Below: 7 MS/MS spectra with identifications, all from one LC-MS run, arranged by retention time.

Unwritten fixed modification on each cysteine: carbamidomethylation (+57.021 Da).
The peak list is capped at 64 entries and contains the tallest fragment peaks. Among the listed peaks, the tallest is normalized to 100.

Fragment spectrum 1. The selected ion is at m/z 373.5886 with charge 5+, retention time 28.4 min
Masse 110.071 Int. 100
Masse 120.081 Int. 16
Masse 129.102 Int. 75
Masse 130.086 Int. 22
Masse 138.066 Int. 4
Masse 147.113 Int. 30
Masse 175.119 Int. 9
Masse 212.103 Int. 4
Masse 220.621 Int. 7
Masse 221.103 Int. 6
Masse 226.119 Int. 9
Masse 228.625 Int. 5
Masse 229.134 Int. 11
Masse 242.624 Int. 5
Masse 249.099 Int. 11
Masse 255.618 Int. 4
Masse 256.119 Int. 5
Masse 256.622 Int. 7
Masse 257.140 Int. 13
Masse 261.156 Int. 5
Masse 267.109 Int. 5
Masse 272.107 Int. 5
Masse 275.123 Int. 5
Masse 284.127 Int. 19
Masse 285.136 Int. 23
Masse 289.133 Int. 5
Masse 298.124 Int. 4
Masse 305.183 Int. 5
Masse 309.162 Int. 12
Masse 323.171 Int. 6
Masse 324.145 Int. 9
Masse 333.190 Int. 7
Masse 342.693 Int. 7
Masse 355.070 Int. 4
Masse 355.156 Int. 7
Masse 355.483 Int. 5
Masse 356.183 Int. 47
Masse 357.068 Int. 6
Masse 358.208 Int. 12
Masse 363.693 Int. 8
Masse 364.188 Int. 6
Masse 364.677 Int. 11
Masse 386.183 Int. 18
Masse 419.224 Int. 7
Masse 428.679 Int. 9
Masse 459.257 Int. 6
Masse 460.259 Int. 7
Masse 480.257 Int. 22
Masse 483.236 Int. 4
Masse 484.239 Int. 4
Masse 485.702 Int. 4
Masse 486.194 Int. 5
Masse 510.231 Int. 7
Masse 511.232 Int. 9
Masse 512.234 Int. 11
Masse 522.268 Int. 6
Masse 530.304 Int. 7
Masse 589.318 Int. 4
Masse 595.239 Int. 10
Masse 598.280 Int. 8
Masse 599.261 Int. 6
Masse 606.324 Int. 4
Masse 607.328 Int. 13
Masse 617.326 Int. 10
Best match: KCPVTGHTQHTPTGGGTK (highly likely, 90%)
Assignments: 110.071: imm H | 129.102: y1-H2O | 130.086: y1-NH3 | 147.113: y1 | 272.107: b2-NH3 | 289.133: b2 | 305.183: y3 | 309.162: y7++ | 386.183: b3 | 419.224: y5 | 483.236: y10-H2O++ | 617.326: y7

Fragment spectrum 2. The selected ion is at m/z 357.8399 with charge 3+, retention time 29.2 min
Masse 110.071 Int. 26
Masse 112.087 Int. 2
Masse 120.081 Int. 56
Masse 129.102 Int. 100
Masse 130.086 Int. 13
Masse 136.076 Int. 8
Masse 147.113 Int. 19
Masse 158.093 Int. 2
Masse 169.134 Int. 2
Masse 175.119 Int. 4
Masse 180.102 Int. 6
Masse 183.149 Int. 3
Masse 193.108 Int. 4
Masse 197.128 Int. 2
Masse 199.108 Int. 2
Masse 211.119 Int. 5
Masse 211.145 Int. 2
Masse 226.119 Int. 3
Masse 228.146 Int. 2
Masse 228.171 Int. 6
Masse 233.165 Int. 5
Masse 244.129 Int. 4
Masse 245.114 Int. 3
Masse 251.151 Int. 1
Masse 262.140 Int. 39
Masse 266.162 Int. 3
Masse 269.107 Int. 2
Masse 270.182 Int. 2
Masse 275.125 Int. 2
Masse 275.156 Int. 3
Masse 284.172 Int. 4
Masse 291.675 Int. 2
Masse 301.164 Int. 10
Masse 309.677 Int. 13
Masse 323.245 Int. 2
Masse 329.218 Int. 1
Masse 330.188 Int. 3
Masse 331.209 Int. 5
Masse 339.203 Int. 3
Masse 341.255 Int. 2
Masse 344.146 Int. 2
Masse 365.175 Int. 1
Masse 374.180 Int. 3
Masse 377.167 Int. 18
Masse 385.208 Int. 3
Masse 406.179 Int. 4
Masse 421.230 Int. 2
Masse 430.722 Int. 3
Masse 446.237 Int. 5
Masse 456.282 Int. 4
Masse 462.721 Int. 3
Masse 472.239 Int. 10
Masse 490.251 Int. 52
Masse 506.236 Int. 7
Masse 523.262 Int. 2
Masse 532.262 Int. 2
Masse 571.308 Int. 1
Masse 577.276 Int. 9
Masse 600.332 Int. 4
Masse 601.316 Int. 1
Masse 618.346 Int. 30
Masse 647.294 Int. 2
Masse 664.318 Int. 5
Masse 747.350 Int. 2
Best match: FLM[+15.9949]NEHHK (almost certain, 99%)
Assignments: 110.071: imm H | 120.081: imm F | 129.102: y1-H2O | 130.086: y1-NH3 | 147.113: y1 | 211.119: y3++ | 233.165: a2 | 266.162: y2-H2O | 284.172: y2 | 374.180: y6-CH4SO++ | 406.179: y6++ | 421.230: y3 | 430.722: y7-CH4SO++ | 462.721: y7++ | 532.262: y4-H2O | 647.294: y5-NH3 | 664.318: y5 | 747.350: y6-CH4SO

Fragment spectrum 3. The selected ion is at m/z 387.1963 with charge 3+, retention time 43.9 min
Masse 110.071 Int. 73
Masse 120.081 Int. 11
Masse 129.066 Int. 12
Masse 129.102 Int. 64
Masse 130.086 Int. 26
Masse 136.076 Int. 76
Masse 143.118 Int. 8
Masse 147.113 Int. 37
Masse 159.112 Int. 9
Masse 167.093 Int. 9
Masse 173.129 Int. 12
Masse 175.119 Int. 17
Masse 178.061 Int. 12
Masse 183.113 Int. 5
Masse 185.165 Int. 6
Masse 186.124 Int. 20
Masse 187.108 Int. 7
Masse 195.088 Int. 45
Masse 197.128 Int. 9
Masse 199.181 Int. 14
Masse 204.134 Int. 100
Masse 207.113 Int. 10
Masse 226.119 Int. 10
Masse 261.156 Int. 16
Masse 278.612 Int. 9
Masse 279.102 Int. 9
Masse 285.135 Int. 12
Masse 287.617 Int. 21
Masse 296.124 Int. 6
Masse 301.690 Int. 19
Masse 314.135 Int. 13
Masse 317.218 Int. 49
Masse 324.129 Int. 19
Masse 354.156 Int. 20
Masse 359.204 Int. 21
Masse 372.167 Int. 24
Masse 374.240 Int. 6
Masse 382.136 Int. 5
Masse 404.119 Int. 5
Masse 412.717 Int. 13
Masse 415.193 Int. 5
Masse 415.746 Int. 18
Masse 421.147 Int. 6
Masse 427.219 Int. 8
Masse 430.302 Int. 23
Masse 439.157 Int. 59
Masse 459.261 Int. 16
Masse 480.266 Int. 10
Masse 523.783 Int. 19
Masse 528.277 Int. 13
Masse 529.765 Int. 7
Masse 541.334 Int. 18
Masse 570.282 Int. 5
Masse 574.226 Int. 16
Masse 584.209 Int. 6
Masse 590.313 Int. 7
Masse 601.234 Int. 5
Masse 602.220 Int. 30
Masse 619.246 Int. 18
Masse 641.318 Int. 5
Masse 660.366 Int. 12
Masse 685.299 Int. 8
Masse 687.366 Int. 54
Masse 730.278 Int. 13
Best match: GHEDYQIIGK (almost certain, 99%)
Assignments: 110.071: imm H | 129.102: y1-H2O | 130.086: y1-NH3 | 136.076: imm Y | 147.113: y1 | 159.112: y3++ | 167.093: a2 | 186.124: y2-H2O | 187.108: y2-NH3 | 195.088: b2 | 204.134: y2 | 317.218: y3 | 324.129: b3 | 382.136: internal HED | 421.147: b4-H2O | 430.302: y4 | 439.157: b4 | 541.334: y5-NH3 | 574.226: a5 | 584.209: b5-H2O | 602.220: b5 | 730.278: b6

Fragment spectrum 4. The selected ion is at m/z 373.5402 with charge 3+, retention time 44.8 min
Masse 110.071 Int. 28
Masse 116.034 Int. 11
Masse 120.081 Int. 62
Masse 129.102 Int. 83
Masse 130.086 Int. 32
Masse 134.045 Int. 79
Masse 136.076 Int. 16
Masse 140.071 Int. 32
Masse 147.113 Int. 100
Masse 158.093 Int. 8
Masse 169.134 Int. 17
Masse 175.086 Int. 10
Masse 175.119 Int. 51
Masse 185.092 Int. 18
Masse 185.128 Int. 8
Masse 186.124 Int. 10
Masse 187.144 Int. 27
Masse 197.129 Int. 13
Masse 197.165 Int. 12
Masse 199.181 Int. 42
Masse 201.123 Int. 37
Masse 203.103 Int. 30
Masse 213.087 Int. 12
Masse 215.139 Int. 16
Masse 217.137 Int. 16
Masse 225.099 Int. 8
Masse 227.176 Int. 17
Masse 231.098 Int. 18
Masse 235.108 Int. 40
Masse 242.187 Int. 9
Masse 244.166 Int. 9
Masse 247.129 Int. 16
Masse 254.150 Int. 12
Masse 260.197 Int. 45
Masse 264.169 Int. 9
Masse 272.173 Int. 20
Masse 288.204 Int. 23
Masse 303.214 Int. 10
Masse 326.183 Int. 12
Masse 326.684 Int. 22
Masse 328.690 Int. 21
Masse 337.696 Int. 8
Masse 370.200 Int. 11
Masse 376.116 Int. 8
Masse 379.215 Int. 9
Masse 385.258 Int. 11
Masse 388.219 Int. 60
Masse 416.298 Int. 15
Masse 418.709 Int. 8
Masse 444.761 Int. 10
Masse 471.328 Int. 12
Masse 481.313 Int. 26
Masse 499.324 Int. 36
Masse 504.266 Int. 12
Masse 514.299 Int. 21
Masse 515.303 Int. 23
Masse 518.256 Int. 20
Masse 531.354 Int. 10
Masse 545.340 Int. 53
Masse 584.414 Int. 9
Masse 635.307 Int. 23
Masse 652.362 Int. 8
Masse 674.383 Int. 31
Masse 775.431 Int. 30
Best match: ETITEELKR (almost certain, 99%)
Assignments: 158.093: y1-NH3 | 175.119: y1 | 203.103: a2 | 213.087: b2-H2O | 231.098: b2 | 264.169: y4-H2O++ | 303.214: y2 | 328.690: y5-H2O++ | 337.696: y5++ | 379.215: y6-H2O++ | 388.219: y6++ | 416.298: y3 | 444.761: y7++ | 545.340: y4 | 674.383: y5 | 775.431: y6

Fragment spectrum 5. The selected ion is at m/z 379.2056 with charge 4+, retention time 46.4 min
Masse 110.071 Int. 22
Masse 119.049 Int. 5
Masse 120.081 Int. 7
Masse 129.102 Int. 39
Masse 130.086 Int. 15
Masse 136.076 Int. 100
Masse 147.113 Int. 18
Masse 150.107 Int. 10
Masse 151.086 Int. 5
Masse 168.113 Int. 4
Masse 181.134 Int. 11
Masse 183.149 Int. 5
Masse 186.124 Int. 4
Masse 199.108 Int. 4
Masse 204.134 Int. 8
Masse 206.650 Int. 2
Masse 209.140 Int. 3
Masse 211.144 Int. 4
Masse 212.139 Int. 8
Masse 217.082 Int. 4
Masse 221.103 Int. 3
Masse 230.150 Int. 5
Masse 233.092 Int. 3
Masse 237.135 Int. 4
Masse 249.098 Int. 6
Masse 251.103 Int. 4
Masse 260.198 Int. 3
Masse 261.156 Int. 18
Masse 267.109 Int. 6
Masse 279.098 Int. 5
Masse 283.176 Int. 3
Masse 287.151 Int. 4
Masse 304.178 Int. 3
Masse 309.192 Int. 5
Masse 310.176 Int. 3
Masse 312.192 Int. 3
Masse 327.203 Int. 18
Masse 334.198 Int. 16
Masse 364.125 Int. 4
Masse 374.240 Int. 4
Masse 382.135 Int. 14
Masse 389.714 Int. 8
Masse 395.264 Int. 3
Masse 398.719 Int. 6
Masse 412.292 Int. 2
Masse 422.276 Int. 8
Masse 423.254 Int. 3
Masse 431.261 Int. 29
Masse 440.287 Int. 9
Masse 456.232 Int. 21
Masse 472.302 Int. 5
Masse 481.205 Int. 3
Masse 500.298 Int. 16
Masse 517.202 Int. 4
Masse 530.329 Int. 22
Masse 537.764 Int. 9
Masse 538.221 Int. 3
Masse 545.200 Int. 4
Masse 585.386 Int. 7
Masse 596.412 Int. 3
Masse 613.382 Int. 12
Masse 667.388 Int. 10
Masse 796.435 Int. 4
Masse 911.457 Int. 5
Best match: KTPLYDEHVGLGGK (almost certain, 99%)
Assignments: 110.071: imm H | 129.102: y1-H2O | 130.086: y1-NH3 | 136.076: imm Y | 147.113: y1 | 183.149: internal PL-CO | 186.124: y2-H2O | 199.108: internal TP | 204.134: y2 | 209.140: internal HV-CO | 211.144: internal PL | 212.139: b2-H2O | 230.150: b2 | 237.135: internal HV | 249.098: internal EH-H2O | 251.103: internal YD-CO | 261.156: y3 | 267.109: internal EH | 279.098: internal YD | 309.192: b3-H2O | 310.176: b3-NH3 | 312.192: internal TPL | 327.203: b3 | 334.198: y7++ | 364.125: internal DEH-H2O | 374.240: y4 | 382.135: internal DEH | 389.714: y8-H2O++ | 398.719: y8++ | 412.292: a4 | 422.276: b4-H2O | 431.261: y5 | 440.287: b4 | 456.232: y9++ | 481.205: internal DEHV | 530.329: y6 | 537.764: y10++ | 545.200: internal YDEH | 667.388: y7 | 796.435: y8 | 911.457: y9

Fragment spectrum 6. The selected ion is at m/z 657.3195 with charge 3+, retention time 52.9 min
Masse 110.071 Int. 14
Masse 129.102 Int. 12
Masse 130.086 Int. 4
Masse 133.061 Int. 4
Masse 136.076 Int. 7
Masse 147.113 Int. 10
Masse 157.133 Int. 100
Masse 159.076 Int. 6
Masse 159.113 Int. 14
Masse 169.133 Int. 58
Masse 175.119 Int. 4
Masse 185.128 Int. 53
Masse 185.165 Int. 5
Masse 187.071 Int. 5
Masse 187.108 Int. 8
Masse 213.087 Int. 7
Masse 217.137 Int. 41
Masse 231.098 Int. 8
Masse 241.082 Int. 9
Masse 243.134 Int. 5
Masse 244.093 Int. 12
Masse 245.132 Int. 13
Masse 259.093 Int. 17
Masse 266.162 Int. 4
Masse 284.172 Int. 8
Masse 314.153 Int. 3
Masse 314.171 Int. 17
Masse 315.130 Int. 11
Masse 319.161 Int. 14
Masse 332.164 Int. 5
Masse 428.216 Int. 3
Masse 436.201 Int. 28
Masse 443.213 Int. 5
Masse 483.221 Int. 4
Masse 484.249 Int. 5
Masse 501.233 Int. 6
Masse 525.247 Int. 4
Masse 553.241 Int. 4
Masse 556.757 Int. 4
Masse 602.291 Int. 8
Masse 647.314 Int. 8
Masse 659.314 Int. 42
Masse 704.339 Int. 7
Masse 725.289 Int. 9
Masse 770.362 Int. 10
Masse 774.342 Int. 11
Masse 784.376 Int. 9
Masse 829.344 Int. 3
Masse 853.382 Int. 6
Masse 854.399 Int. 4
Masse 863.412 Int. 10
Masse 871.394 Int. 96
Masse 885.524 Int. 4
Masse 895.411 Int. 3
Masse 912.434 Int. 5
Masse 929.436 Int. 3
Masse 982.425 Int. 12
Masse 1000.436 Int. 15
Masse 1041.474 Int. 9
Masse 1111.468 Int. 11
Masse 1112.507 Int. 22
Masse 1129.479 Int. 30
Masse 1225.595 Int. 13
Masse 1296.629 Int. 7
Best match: LMSVDQALAEQHYAEHK (almost certain, 99%)
Assignments: 110.071: imm H | 129.102: y1-H2O | 130.086: y1-NH3 | 136.076: imm Y | 147.113: y1 | 217.137: a2 | 245.132: b2 | 266.162: y2-H2O | 284.172: y2 | 314.153: b3-H2O | 315.130: internal DQA | 332.164: b3 | 428.216: internal DQAL | 484.249: y4 | 556.757: y9++ | 647.314: y5 | 704.339: y12-NH3++ | 770.362: y13++ | 784.376: y6 | 854.399: y15-H2O++ | 863.412: y15++ | 895.411: y7-NH3 | 912.434: y7 | 1041.474: y8 | 1112.507: y9 | 1225.595: y10 | 1296.629: y11
Likely interfering peptide: AIEEPDGPWGDK, 2+, precursor 657.30. Ions: 185.128: b2 | 314.171: b3 | 319.161: y3 | 443.213: b4 | 602.291: y5 | 659.314: y6 | 774.342: y7 | 871.394: y8 | 1000.436: y9 | 1129.479: y10

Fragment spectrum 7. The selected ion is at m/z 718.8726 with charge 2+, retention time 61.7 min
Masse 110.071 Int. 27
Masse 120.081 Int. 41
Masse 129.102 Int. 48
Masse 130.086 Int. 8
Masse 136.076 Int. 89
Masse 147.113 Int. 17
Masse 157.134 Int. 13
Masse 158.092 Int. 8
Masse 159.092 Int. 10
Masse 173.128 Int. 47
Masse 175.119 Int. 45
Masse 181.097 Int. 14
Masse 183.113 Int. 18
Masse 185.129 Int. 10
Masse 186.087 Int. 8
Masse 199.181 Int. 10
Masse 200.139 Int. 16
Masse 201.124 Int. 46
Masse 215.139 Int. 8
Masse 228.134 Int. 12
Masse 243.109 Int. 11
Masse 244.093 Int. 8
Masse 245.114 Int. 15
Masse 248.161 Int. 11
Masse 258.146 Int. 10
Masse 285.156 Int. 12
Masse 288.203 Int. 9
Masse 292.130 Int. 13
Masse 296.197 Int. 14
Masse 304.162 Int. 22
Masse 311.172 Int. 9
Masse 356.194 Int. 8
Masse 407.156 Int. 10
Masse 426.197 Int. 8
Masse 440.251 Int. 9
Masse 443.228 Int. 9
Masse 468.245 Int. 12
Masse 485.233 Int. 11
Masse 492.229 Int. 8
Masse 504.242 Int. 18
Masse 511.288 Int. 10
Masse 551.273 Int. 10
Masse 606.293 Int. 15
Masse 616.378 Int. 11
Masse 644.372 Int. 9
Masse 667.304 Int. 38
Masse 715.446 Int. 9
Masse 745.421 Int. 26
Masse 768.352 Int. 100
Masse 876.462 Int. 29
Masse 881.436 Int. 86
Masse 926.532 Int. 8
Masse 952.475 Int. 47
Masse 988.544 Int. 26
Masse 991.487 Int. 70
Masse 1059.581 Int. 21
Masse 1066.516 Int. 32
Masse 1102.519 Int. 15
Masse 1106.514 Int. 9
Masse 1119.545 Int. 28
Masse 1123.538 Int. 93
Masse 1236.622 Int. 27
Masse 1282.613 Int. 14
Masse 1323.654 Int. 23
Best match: ISLGNALTYAEER (almost certain, 99%)
Assignments: 136.076: imm Y | 157.134: internal AL-CO | 158.092: y1-NH3 | 173.128: a2 | 175.119: y1 | 183.113: b2-H2O | 185.129: internal AL | 186.087: internal NA | 201.124: b2 | 215.139: internal LT | 243.109: internal GNA | 258.146: internal SLG | 285.156: internal LGN | 296.197: b3-H2O | 304.162: y2 | 356.194: internal LGNA | 468.245: b5-NH3 | 504.242: y4 | 667.304: y5 | 768.352: y6 | 881.436: y7 | 952.475: y8 | 1066.516: y9 | 1106.514: y10-NH3 | 1123.538: y10 | 1236.622: y11 | 1323.654: y12
Likely interfering peptide: GVYQDMTNEILR, 2+, precursor 719.85. Ions: 288.203: y2 | 644.372: y5 | 745.421: y6 | 876.462: y7 | 991.487: y8 | 1119.545: y9 | 1282.613: y10

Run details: The enzyme used for digestion was trypsin. Which instrument and fragmentation? Orbitrap Exploris 480 and HCD.